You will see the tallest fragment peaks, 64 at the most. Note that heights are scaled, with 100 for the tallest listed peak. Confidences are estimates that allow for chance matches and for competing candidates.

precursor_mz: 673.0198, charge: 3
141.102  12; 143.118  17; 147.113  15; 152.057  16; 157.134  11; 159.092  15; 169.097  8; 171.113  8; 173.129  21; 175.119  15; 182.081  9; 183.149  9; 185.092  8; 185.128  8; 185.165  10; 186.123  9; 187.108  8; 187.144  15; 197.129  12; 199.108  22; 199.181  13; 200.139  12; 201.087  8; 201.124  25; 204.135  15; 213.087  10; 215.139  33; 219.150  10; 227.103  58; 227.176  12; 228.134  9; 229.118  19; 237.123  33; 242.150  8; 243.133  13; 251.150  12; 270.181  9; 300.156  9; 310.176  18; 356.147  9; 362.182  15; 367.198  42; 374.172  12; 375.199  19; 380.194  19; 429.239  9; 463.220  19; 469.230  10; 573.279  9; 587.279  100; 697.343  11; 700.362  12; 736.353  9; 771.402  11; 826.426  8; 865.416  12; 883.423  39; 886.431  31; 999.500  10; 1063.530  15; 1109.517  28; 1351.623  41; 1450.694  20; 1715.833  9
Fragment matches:
  204.14 y1 +K[+57.0215]
  367.20 y2 +Y
  1063.53 y8
  243.13 b2 +EI
  380.19 b3 +H
  826.43 b6 +LWF
  186.12 y1-H2O
  187.11 y1-NH3
  362.18 b3-H2O
  215.14 a2
  159.09 Imm-W
Proposed peptide: EIHLWFKPEELIDYK[+57.0215] - possible, 40%; alternatively another sequence or form - possible, 60%

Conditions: The material is from Mus musculus. Experimental condition: strain: NOD; material: pancreatic islets. The sample was digested using trypsin. Tandem mass spectra were obtained on timsTOF. Note that fragments of known charge are reported as if singly charged.